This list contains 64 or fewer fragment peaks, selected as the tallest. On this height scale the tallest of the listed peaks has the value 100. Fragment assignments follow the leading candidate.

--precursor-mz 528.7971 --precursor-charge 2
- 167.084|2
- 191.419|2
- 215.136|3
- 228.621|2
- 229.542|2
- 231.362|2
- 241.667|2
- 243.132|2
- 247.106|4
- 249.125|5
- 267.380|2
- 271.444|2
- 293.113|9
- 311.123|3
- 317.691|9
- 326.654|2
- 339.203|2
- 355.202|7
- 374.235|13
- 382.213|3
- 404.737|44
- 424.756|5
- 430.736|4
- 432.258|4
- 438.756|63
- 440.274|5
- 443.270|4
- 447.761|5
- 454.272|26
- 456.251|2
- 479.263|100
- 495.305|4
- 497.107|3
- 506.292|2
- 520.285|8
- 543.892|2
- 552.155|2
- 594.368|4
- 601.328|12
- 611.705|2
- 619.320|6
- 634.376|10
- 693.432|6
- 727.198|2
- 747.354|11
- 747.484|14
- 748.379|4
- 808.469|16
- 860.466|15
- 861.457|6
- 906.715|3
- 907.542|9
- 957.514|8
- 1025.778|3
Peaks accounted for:
y2 +VM 249.125
y5 +RVD 619.320
y7 +LQ 860.466
y7 2+ 430.736
y8 +P 957.514
y8 2+ 479.263
b5 594.368
b6 +V 693.432
b7 +D 808.469
b7 2+ 404.737
b8 +V 907.542
b8 2+ 454.272
precursor-NH3 2+ 520.285
PLQ internal 339.203
PLQR internal 495.305
Putative IDs:
1. VPLQRVDVM, very high
Modified residues: none
Formula: C46H81N13O13S
Explained intensity: 52%
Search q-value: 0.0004
Protein: Stabilin-1 (STAB1, Q9NY15)
Position in protein: 620-628
Protein's organism: Homo sapiens

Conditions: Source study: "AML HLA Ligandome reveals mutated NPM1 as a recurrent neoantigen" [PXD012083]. The biological material was derived from Homo sapiens. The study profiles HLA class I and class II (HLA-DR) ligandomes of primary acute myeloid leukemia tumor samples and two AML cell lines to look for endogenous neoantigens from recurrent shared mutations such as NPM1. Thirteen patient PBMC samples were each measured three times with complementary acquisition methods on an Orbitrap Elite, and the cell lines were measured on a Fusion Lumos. The sample: material: peripheral blood mononuclear cells; clinical group: acute myeloid leukemia; extract: HLA-bound peptides (immunoprecipitation). No protease was added before measurement. Fragmentation used: CID.